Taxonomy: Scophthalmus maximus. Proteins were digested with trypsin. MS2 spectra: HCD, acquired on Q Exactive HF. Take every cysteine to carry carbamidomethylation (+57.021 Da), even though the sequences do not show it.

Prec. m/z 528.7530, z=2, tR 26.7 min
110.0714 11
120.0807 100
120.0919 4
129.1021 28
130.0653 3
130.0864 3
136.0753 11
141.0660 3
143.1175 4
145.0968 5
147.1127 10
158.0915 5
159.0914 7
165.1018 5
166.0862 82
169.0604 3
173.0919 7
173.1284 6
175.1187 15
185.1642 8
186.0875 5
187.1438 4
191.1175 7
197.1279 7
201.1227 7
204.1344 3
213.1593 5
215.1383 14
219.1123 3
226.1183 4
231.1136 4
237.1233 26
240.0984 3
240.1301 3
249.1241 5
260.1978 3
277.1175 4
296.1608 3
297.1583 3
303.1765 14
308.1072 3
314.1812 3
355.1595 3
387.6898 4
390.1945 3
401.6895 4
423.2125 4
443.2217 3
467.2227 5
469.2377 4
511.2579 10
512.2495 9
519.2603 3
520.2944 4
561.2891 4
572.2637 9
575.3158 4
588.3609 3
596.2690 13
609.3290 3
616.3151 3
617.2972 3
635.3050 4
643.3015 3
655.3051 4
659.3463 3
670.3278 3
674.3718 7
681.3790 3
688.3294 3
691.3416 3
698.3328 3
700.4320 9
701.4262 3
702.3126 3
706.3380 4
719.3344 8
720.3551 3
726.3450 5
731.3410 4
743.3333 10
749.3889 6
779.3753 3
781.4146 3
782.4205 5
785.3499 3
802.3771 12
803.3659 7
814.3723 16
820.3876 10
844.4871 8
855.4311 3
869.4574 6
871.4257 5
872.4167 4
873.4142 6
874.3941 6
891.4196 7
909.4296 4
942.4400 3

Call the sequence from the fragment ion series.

The precursor at m/z 528.7530 with charge 2+ has a neutral mass of 1055.491 Da.

Here is the y series, read from the C-terminus and starting from water plus a proton (19.018):
y1 166.0862: +147.0684 = F
y2 237.1233: +71.0371 = A
y ion 743.3333: +506.2100 = a gap that this step does not resolve
y ion 871.4257: +128.0924 = K
The last y ion falls 185.07 short of MH+, which corresponds to a mass that would fit A + N, or G + Q

We read the b series from the N-terminus, starting from a proton (1.007):
b2 186.0875: +185.0802 = a mass that would fit A + N, or G + Q
b3 314.1812: +128.0937 = K
b4 443.2217: +129.0405 = E
b5 572.2637: +129.0420 = E
b6 719.3344: +147.0707 = F
b7 820.3876: +101.0532 = T
b8 891.4196: +71.0320 = A
Delta mass, final b ion to full peptide (MH+ minus water): 147.07 = F

From these steps alone: <gap 185.0802>KEEFTAF.

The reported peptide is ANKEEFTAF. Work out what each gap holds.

AN weighs 185.080, for the gap of 185.0802.
Total: 1055.492 Da calculated, 1055.491 Da from the precursor.

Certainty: confident
Interpreted peaks:
F immonium	120.0807
y1+	166.0862
y2+	237.1233
y5-H2O+	596.2690
b7-H2O+	802.3771
y6+	743.3333
b7+	820.3876
b5+	572.2637
b6+	719.3344
b8+	891.4196
b7-NH3+	803.3659
internal TA	173.0919
b8-H2O+	873.4142
b8-NH3+	874.3941
a2+	158.0915
y4-H2O+	467.2227
internal TA-CO	145.0968
b2+	186.0875
y7+	871.4257
internal FT	249.1241
b7-H2O++	401.6895
internal EF	277.1175
internal FT-H2O	231.1136
y2-H2O+	219.1123
a6+	691.3416
b3+	314.1812
b3-NH3+	297.1583
b4+	443.2217
b2-NH3+	169.0604
b6-NH3+	702.3126